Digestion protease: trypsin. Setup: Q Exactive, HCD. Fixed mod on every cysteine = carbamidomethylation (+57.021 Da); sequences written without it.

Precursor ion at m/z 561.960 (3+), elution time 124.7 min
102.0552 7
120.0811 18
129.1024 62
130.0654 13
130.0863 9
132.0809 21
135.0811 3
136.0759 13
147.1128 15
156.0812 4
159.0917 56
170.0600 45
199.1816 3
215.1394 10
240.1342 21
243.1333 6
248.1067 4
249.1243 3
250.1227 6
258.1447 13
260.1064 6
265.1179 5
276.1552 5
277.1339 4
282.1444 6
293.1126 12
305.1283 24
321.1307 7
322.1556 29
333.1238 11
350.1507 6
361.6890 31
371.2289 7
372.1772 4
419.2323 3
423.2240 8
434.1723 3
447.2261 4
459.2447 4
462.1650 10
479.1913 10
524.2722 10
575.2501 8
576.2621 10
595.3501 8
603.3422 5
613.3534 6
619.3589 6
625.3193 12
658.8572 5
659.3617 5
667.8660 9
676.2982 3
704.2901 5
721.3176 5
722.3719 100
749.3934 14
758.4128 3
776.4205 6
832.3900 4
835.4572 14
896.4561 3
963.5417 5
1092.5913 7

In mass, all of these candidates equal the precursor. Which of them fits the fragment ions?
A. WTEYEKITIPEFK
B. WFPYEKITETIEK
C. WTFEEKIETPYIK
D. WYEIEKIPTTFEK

Final answer: D, WYEIEKIPTTFEK.

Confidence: almost certain, 99%
Marked peaks: 102.0552: immonium E, 120.0811: immonium F, 129.1024: y1-18, 130.0863: y1-17, 136.0759: immonium Y, 147.1128: y1, 159.0917: immonium W, 215.1394: internal EI-28, 243.1333: internal EI, 249.1243: internal TF, 258.1447: y2-18, 265.1179: internal YE-28, 276.1552: y2, 293.1126: internal YE, 322.1556: a2, 350.1507: b2, 361.6890: y6(2+), 371.2289: internal IEK, 372.1772: internal EIE, 423.2240: y3, 447.2261: internal PTTF, 479.1913: b3, 524.2722: y4, 576.2621: internal PTTFE, 603.3422: y10(2+), 625.3193: y5, 658.8572: y11-18(2+), 659.3617: y11-18(2+) iso1, 667.8660: y11(2+), 721.3176: b5, 722.3719: y6, 749.3934: y12(2+), 832.3900: b6-17, 835.4572: y7, 963.5417: y8, 1092.5913: y9